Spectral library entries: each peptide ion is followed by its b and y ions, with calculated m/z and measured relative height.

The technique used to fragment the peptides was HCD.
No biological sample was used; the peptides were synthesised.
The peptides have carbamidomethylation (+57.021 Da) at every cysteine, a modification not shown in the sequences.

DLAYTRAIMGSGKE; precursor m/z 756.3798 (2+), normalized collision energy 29
pic 148.060 intensité 57 y1
pic 229.118 intensité 100 b2
pic 276.155 intensité 43 y2
pic 300.155 intensité 71 b3
pic 333.177 intensité 29 y3
pic 420.209 intensité 14 y4
pic 477.230 intensité 57 y5
pic 606.806 intensité 29 y11(2+)
pic 608.271 intensité 43 y6
pic 642.324 intensité 43 y12(2+)
pic 698.866 intensité 71 y13(2+)
pic 720.367 intensité 14 b6
pic 904.489 intensité 71 b8
pic 1035.529 intensité 71 b9
pic 1049.541 intensité 29 y10
pic 1092.551 intensité 14 b10
pic 1179.583 intensité 43 b11
pic 1212.604 intensité 14 y11
pic 1236.604 intensité 71 b12
pic 1283.641 intensité 14 y12

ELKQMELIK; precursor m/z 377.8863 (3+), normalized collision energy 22
pic 147.113 intensité 61 y1
pic 187.144 intensité 9 y3(2+)
pic 243.134 intensité 10 b2
pic 260.197 intensité 45 y2
pic 317.186 intensité 9 y5(2+)
pic 373.281 intensité 100 y3
pic 381.215 intensité 2 y6(2+)
pic 445.262 intensité 27 y7(2+)
pic 499.287 intensité 4 b4
pic 501.804 intensité 6 y8(2+)
pic 502.324 intensité 85 y4
pic 630.328 intensité 2 b5
pic 633.364 intensité 18 y5
pic 761.423 intensité 4 y6

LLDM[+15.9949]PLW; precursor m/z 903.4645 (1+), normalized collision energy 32
pic 205.097 intensité 11 y1
pic 227.175 intensité 13 b2
pic 318.181 intensité 22 y2
pic 342.202 intensité 100 b3
pic 415.234 intensité 97 y3
pic 489.238 intensité 57 b4
pic 562.269 intensité 6 y4
pic 586.291 intensité 19 b5
pic 699.375 intensité 13 b6

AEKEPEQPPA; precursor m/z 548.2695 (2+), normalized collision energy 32
pic 187.108 intensité 46 y2
pic 201.087 intensité 7 b2
pic 284.160 intensité 100 y3
pic 458.225 intensité 12 b4
pic 555.277 intensité 5 b5
pic 684.320 intensité 5 b6
pic 812.378 intensité 22 b7
pic 895.452 intensité 5 y8
pic 909.431 intensité 7 b8